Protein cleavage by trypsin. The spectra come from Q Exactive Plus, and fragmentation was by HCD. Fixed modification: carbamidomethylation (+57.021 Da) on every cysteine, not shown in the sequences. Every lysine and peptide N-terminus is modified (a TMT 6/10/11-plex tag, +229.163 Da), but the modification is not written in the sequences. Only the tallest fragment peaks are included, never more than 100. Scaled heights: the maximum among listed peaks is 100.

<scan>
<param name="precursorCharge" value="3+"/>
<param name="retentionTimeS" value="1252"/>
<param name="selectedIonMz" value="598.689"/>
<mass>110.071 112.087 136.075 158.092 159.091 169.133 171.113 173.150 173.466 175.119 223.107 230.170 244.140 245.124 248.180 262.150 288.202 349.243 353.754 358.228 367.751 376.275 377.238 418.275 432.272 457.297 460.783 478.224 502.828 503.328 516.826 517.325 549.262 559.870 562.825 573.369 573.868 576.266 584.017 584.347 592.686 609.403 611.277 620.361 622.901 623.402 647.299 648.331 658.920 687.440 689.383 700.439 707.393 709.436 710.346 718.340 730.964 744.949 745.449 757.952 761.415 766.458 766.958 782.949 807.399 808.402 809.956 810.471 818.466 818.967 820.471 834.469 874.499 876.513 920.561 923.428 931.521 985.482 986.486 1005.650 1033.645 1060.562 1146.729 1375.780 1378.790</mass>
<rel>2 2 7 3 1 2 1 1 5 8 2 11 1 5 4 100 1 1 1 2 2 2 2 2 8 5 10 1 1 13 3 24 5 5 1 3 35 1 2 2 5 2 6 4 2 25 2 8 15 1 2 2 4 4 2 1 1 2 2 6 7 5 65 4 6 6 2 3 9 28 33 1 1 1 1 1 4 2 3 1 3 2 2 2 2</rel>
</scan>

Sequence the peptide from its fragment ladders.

Neutral precursor mass: 1793.045 Da, from m/z 598.689 at charge 3+.

For the y series, read from the C-terminus and start from water plus a proton (19.018):
y1 175.119: +156.101 = R
y2 262.150: +87.031 = S
y4 478.224: +216.074 = a gap that fits D + T, or E + S (order open)
y5 549.262: +71.038 = A
y6 648.331: +99.069 = V
y7 761.415: +113.084 = L/I
y8 874.499: +113.084 = L/I
y9 931.521: +57.022 = G
y10 1060.562: +129.041 = E
Remainder from the last y ion to MH+: 733.49 = a gap that fits F + K(+229.16), after taking off the terminal +229.16 (order open)

The b series goes from the N-terminus, and its starting value is a proton (1.007):
b1 377.238: +376.231 = F with the terminal +229.16
b ion 920.561: +543.323 = a gap that fits K(+229.16) + W (order open)
b ion 1033.645: +113.084 = L/I
b ion 1146.729: +113.084 = L/I

b 377.238 plus y 1060.562 differs from the neutral mass plus two protons by 357.26 = K(+229.16)

That gives FKEGLLVA[gap 216.074]SR; these steps do not settle the rest. Each L may be isoleucine.

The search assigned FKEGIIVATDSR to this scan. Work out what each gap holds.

216.074: TD, 216.075 by calculation
Peptide mass: 1793.045 Da (calculated).

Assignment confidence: confident
Fragment assignments: 262.150 y2; 766.958 b10^2+; 573.868 b6^2+; 623.402 b7^2+; 517.325 b5^2+; 658.920 b8^2+; 230.170 cleaved tag; 460.783 b4^2+; 175.119 y1; 648.331 y6; 432.272 b3^2+; 761.415 y7; 757.952 b10-H2O^2+; 549.262 y5; 245.124 y2-NH3; 592.686 parent-H2O^3+; 931.521 y9; 158.092 y1-NH3; 810.471 b11^2+; 1033.645 b5; 377.238 b1; 367.751 b2^2+; 700.439 b9-H2O^2+; 1060.562 y10; 1146.729 b6; 112.087 immonium R-NH3; 478.224 y4; 874.499 y8; 1005.650 a5; 349.243 a1; 920.561 b4; 244.140 y2-H2O; 171.113 GI internal
Likely also present: GAVYSYDPVGSYER, charge 3, m/z 597.96; its peaks: 358.228 b2; 457.297 b3; 611.277 y5; 620.361 b4; 707.393 b5; 710.346 y6; 807.399 y7; 985.482 b7